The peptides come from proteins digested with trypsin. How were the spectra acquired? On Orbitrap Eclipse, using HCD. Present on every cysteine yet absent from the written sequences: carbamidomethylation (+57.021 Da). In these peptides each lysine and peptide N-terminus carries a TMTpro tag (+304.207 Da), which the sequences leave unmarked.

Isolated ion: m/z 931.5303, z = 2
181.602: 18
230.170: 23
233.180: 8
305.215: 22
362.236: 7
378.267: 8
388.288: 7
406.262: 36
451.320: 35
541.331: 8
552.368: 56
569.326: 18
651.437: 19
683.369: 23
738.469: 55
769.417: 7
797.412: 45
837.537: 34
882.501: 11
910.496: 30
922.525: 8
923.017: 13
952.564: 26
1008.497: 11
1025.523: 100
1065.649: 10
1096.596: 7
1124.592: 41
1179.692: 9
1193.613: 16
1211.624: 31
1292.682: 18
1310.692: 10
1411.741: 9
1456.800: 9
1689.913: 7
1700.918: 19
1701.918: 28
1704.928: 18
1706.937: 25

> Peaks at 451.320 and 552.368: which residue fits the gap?
The gap comes to 101.048. The residue that fits is threonine (T), residue mass 101.048.

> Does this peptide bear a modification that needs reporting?
The answer is no.

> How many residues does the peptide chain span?
11 residues long.

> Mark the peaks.
451.320 = y1 +K, 552.368 = y2 +T, 651.437 = y3 +V, 738.469 = y4 +S, 837.537 = y5 +V, 952.564 = y6 +D, 1065.649 = y7 +L, 1179.692 = y8 +N, 1456.800 = y10 +YN, 406.262 = b1 +T, 569.326 = b2 +Y, 683.369 = b3 +N, 797.412 = b4 +N, 910.496 = b5 +L, 1025.523 = b6 +D, 1124.592 = b7 +V, 1211.624 = b8 +S, 1310.692 = b9 +V, 1411.741 = b10 +T, 1008.497 = b6-NH3, 1193.613 = b8-H2O, 1292.682 = b9-H2O, 378.267 = a1, 541.331 = a2, 769.417 = a4, 882.501 = a5, 1096.596 = a7, 922.525 = parent-H2O++, 923.017 = parent-NH3++, 305.215 = tag ion

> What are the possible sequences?
TYNNLDVSVTK, probability 0.99

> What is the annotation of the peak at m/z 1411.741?
The peak at m/z 1411.741 comes from b10, that is, the first 10 residues (TYNNLDVSVT), charge 1+.

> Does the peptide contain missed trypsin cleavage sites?
None.